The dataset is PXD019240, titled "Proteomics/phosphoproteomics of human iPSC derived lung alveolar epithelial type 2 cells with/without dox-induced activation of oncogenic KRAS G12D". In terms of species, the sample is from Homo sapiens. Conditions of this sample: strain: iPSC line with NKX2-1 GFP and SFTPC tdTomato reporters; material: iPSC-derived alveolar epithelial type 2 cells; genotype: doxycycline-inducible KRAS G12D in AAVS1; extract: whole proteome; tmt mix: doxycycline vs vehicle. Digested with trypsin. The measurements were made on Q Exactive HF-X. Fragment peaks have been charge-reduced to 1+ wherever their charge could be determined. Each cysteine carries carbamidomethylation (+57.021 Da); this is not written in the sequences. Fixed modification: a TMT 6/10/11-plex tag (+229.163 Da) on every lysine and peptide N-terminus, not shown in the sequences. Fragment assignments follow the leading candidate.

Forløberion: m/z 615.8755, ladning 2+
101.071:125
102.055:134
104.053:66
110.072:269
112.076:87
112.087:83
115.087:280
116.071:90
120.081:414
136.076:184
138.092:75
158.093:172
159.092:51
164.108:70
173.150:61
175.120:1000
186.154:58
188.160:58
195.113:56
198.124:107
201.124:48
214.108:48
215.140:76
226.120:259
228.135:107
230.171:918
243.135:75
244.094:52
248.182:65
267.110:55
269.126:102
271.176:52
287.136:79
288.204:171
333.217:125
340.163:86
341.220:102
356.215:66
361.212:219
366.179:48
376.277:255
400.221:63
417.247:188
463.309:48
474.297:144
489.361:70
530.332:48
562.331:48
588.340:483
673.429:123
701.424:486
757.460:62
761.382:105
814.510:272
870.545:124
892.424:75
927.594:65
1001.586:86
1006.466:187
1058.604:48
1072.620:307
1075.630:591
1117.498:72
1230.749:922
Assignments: [(102.055, "immonium E"), (104.053, "immonium M"), (112.087, "immonium R-NH3"), (158.093, "y1-NH3+"), (175.120, "y1+"), (230.171, "cleaved tag"), (287.136, "y2-NH3+"), (333.217, "a1+"), (341.220, "internal-LNL"), (361.212, "b1+"), (400.221, "y3-NH3+"), (417.247, "y3+"), (474.297, "b2+"), (530.332, "y4+"), (588.340, "b3+"), (673.429, "a4+"), (701.424, "b4+"), (757.460, "y6+"), (814.510, "b5+"), (870.545, "y7+"), (927.594, "b6+"), (1230.749, "precursor+")]
Top candidate: MLNLLLER (secure)
Monoisotopic mass: 1229.7369 Da
Error: -0.3 ppm
Share of listed intensity explained: 53%
Backbone bonds with an ion: 7 of 7
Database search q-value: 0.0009
Source protein: M-phase inducer phosphatase 3 (CDC25C, P30307)
Residues: 28-35
Species: Homo sapiens
Measured neutral mass: 1229.736 Da
Residues whose order the peaks leave open: none